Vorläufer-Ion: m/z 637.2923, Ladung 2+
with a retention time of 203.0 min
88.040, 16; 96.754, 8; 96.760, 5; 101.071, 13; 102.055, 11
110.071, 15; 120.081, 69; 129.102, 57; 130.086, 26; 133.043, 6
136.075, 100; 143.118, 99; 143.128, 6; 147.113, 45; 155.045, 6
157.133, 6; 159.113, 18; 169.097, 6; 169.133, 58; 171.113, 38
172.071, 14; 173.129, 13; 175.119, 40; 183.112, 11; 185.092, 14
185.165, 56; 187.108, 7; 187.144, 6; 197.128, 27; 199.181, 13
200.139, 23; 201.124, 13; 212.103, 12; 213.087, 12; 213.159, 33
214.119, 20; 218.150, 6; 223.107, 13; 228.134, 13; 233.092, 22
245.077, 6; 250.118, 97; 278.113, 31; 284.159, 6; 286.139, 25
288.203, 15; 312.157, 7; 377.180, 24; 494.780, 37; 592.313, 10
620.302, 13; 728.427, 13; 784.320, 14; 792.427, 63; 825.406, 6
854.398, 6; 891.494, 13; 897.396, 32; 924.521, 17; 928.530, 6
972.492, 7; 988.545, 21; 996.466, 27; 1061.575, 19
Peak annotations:
88.04: imm D
102.06: imm E
120.08: imm F
129.10: y1-H2O
130.09: y1-NH3
136.08: imm Y
147.11: y1
250.12: a2
278.11: b2
377.18: b3
784.32: y6
897.40: y7
996.47: y8
Peptide: NYVIDEDFMK
Reliability: 0.90
PTMs: none; Elemental formula: C57H84N12O19S; Mass error: +0.3 ppm; Explained intensity: 37%; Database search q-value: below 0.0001
Probable second peptide in the scan: GIDPVSLNM[Oxidation]LAK, charge 2, m/z 637.34; its peaks: b2 171.11, y2 218.15, b3 286.14, y5 592.31, y7 792.43, y8 891.49, y9 988.55

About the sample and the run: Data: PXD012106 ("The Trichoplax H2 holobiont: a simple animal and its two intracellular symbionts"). Sample: Trichoplax sp. H2. Recorded for this sample: material: whole animals. Protease: trypsin. Fragmentation by HCD; spectra measured on Q Exactive.